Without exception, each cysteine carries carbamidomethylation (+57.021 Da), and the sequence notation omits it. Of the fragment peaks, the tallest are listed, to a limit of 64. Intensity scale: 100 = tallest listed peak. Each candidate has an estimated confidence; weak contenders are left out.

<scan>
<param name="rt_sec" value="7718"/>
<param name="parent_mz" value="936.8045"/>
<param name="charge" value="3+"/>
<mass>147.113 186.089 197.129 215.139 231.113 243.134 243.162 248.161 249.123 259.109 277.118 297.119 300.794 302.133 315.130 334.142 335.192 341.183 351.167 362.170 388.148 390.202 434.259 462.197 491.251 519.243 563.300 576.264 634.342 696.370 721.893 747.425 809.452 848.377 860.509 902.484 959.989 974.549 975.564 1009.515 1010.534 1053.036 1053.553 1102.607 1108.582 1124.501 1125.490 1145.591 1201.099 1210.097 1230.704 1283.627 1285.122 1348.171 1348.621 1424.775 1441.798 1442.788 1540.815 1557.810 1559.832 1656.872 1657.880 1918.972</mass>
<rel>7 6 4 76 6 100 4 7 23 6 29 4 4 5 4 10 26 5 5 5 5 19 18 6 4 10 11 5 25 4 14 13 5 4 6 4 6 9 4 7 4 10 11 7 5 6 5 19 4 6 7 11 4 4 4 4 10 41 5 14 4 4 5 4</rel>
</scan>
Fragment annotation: 147.113: y1 +K, 248.161: y2 +T, 335.192: y3 +S, 434.259: y4 +V, 563.300: y5 +E, 634.342: y6 +A, 747.425: y7 +I, 860.509: y8 +L, 974.549: y9 +N, 1102.607: y10 +Q, 1230.704: y11 +K, 1442.788: y13 +PN[+0.9840], 721.893: y13^2, 1557.810: y14 +D, 1656.872: y15 +V, 902.484: y16^2 +F, 1918.972: y17 +D, 959.989: y17^2, 1009.515: y18^2 +V, 1053.036: y19^2 +S, 1145.591: y21^2 +GQ, 1210.097: y22^2 +E, 1283.627: y23^2 +F, 1348.171: y24^2 +E, 243.134: b2 +IE, 390.202: b3 +F, 519.243: b4 +E, 576.264: b5 +G, 1424.775: y13-H2O, 1201.099: y22-H2O^2, 1348.621: b12-H2O, 215.139: a2, 491.251: a4, 186.089: int. GQ, 249.123: int. EF-CO, 259.109: int. EF-H2O, 277.118: int. EF, 297.119: int. EGQ-H2O, 302.133: int. SVD, 315.130: int. EGQ, 334.142: int. FEG, 341.183: int. PN[+0.9840]K, 362.170: int. VDF, 462.197: int. FEGQ, 696.370: int. PN[+0.9840]KQNL, 1657.880: y15 iso1
Candidate: IEFEGQSVDFVDPN[+0.9840]KQNLIAEVSTK
Confidence: firm, 98%
Mods: deamidation on N14
Molecular formula: C124H194N30O44
Theoretical neutral mass: 2807.3865 Da
Precursor mass error: +1.8 ppm
Explained intensity: 87%
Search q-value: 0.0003
From protein: Carbamoyl-phosphate synthase [ammonia], mitochondrial (Cps1, P07756)
Residues: 183-207
Taxon: Rattus norvegicus
Measured neutral mass: 2807.392 Da

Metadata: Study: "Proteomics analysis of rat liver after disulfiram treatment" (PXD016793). The sample material stems from Rattus norvegicus. Sample conditions: strain: Sprague-Dawley; material: liver; treatment: none (standard diet alone); dose: 0 mg/kg body weight; medium: standard diet; time: 12 weeks. The enzyme used for digestion was trypsin. Acquisition: HCD on Q Exactive.